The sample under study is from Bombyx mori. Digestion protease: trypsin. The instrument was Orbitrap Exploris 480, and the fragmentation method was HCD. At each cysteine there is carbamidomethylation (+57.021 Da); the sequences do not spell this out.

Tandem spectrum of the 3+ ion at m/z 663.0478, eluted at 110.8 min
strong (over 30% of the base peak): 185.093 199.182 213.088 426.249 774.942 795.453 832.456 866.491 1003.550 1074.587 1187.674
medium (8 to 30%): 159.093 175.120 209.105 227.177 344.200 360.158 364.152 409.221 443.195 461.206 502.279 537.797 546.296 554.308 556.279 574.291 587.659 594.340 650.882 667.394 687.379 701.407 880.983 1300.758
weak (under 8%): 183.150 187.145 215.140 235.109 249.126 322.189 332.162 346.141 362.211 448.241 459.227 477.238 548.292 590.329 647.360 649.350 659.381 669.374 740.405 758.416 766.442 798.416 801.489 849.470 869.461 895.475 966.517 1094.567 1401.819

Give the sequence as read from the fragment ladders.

Neutral mass 1986.122 Da (precursor m/z 663.0478, 3+).

y ladder from the C-terminus, baseline water + proton = 19.018:
y1 175.120: +156.102 = R
y ion 426.249: +251.129 = unidentified residues
y ion 554.308: +128.059 = Q
y ion 667.394: +113.086 = L/I
y ion 795.453: +128.059 = Q
y ion 866.491: +71.038 = A
y ion 1003.550: +137.059 = H
y ion 1074.587: +71.037 = A
y ion 1187.674: +113.087 = L/I
y ion 1300.758: +113.084 = L/I
y ion 1401.819: +101.061 = T
Step from the final y ion to the whole peptide (MH+): 585.31 = unidentified residues

b fragments, read from the N-terminus, starting with one proton (1.007):
b2 227.177: +226.170 = maybe L/I + L/I
b ion 687.379: +460.202 = unidentified residues

Across the two ladders, b 227.177 to the complement of y 1401.819: 359.14 = unidentified residues

Putting the steps together: (226.170 Da)(359.14 Da)TLLAHAQLQ(251.129 Da)R. This is not a full sequence. Read L as L or I.

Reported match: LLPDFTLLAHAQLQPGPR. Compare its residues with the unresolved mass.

- LL: calculated 226.168, observed 226.170
- PDF: calculated 359.148, observed 359.14
- PGP: calculated 251.127, observed 251.129
Peptide mass: 1986.105 Da (calculated).

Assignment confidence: secure
Annotation: y(1) = 175.120; internal PD-CO = 185.093; internal TL-CO = 187.145; a(2) = 199.182; internal AH = 209.105; internal PD = 213.088; internal TL = 215.140; b(2) = 227.177; internal FT = 249.126; internal LAH = 322.189; internal FTL-H2O = 344.200; internal DFT-H2O = 346.141; internal PDF = 360.158; internal FTL = 362.211; internal DFT = 364.152; y(4)-NH3 = 409.221; y(4) = 426.249; internal PDFT = 461.206; internal DFTL = 477.238; y(9)(2+) = 502.279; y(10)(2+) = 537.797; y(5) = 554.308; internal PDFTL = 574.291; y(16)(3+) = 587.659; y(11)(2+) = 594.340; y(12)(2+) = 650.882; a(6) = 659.381; y(6) = 667.394; b(6) = 687.379; y(13)(2+) = 701.407; y(14)(2+) = 774.942; y(7) = 795.453; y(15)(2+) = 832.456; y(8)-NH3 = 849.470; y(8) = 866.491; y(16)(2+) = 880.983; y(9) = 1003.550; y(10) = 1074.587; y(11) = 1187.674; y(12) = 1300.758; y(13) = 1401.819